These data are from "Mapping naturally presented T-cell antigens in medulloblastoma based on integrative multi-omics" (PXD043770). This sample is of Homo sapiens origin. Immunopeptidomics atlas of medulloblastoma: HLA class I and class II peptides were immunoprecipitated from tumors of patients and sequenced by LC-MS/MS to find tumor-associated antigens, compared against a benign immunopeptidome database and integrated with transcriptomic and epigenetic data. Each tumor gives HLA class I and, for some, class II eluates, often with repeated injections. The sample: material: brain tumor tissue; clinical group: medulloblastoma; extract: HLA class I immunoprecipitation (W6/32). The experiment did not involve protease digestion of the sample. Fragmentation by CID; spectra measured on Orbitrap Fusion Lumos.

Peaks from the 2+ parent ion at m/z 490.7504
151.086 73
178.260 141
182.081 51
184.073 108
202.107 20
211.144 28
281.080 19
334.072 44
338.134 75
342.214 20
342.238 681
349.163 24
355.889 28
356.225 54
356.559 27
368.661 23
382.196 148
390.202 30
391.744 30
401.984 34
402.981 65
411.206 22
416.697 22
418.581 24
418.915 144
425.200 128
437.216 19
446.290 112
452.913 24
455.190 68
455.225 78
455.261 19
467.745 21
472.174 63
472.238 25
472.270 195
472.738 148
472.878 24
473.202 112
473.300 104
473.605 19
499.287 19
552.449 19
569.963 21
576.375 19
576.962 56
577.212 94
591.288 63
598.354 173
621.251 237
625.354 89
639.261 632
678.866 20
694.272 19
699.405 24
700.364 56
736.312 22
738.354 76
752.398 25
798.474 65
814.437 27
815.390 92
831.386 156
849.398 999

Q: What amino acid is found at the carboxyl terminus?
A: L/I, that is, leucine or isoleucine.

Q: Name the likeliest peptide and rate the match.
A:
1. EPEPGEPLL: firm

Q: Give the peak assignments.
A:
849.40: b8
342.24: y3
639.26: b6
621.25: b6-18
831.39: b8-18
625.35: y6
338.13: b3-18
211.14: PL internal
736.31: b7

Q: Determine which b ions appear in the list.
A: b6, b7 and b8.

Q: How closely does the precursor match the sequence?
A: The error is 0.0 ppm relative to the theoretical m/z of 490.7504.

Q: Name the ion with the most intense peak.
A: What appears at m/z 849.398 is b8, namely the first 8 residues (EPEPGEPL), charge 1+.

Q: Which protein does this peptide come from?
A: Selenocysteine-specific elongation factor (EEFSEC, P57772), residues 78 to 86.